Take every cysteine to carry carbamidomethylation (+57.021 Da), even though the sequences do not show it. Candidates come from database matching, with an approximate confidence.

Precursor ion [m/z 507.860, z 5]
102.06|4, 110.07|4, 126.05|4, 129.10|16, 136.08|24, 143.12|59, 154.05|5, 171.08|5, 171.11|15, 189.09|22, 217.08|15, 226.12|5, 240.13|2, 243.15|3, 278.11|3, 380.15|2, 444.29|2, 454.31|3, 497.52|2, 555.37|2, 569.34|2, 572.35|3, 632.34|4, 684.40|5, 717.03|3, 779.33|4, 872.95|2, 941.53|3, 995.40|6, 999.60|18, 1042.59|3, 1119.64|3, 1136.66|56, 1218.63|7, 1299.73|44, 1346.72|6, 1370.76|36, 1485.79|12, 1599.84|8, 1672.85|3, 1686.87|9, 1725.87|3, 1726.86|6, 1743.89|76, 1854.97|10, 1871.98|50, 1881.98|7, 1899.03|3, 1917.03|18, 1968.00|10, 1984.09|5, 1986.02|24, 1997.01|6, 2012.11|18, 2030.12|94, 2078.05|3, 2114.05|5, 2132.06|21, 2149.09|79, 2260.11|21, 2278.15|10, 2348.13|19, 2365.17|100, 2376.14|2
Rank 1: AVSEYNKGSNDAYHSRAIQVVRA
Reliability: high
Modifications: none; Monoisotopic mass: 2534.2626 Da; Intensity explained: 75%; Cleavages seen: 15 of 22; Residues the ladder does not order: A1-V2, S15-I18, V20-A23
Explained peaks: 102.06 imm E | 110.07 imm H | 136.08 imm Y | 143.12 a2 | 171.11 b2 | 189.09 int(SE-CO) | 217.08 int(SE) | 240.13 b3-H2O | 243.15 int(NK) | 278.11 int(YN) | 380.15 int(SEY) | 444.29 y4 | 572.35 y5 | 717.03 y19(3+) | 999.60 y9 | 1119.64 y10-NH3 | 1136.66 y10 | 1299.73 y11 | 1370.76 y12 | 1485.79 y13 | 1599.84 y14 | 1686.87 y15 | 1725.87 y16-H2O | 1726.86 y16-NH3 | 1743.89 y16 | 1871.98 y17 | 1968.00 y18-H2O | 1986.02 y18 | 2132.06 y19-NH3 | 2149.09 y19 | 2260.11 y20-H2O | 2278.15 y20 | 2348.13 y21-NH3 | 2365.17 y21
Probably mixed in: LRAITEKETVEKERQSI, 4+, precursor 508.29. Ions: 454.31 b4 | 632.34 y5 | 684.40 b6 | 1042.59 b9 | 1218.63 y10 | 1346.72 y11 | 1899.03 b16 | 1917.03 y16

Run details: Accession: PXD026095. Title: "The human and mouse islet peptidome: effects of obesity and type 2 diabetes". Organisms in this study: Homo sapiens and Mus musculus. Was there a digestion step? No, the peptides were measured without protease treatment. The spectra were recorded on Q Exactive.